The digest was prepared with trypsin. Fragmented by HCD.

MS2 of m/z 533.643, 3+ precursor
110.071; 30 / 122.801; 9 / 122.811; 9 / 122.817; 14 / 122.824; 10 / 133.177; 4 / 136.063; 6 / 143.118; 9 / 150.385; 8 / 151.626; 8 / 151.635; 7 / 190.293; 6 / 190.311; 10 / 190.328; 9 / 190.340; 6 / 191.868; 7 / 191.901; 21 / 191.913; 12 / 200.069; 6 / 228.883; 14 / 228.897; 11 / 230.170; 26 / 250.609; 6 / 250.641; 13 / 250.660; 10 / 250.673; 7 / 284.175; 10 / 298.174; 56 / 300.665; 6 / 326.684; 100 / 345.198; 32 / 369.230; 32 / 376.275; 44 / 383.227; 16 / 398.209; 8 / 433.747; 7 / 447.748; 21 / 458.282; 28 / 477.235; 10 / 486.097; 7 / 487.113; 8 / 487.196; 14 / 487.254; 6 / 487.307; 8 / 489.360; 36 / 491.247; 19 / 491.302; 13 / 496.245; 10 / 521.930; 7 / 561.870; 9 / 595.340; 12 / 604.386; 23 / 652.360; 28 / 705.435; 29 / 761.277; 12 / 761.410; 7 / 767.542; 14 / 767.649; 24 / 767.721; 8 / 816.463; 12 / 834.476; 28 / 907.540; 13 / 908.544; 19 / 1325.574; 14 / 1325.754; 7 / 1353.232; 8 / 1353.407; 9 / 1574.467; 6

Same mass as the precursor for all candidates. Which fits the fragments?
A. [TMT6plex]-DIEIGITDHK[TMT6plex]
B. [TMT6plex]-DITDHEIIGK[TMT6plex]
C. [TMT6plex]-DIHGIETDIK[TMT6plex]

Chosen: C ([TMT6plex]-DIHGIETDIK[TMT6plex]). Totals of matched b and y ions: 3 for A, 3 for B and 13 for C.

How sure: high, 99%
What each peak is: [(376.275, "y1"), (489.360, "y2"), (604.386, "y3"), (705.435, "y4"), (834.476, "y5"), (345.198, "b1"), (458.282, "b2"), (595.340, "b3"), (298.174, "b3^2"), (652.360, "b4"), (326.684, "b4^2"), (383.227, "b5^2"), (447.748, "b6^2"), (816.463, "y5-H2O"), (110.071, "imm(H)"), (230.170, "intact tag")]